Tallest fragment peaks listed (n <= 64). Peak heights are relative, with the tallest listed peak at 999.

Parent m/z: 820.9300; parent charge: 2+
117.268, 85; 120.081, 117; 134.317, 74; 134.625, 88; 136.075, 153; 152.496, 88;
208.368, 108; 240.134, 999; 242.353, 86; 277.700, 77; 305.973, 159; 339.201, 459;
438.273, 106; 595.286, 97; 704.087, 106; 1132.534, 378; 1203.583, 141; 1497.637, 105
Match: [+26.0157]-VNVVAPGFVHTDMTK
Reliability: doubtful
Precursor neutral mass: 1639.845 Da
Peaks accounted for: Imm-F = 120.081 | b2 = 240.134 | b3 = 339.201 | b4 = 438.273 | y5 = 595.286 | y10 = 1132.534 | y11 = 1203.583

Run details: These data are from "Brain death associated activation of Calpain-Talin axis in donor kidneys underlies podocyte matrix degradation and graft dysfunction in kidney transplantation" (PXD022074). Species sampled: Homo sapiens. The peptides come from proteins digested with trypsin. The instrument in this experiment was Q Exactive HF.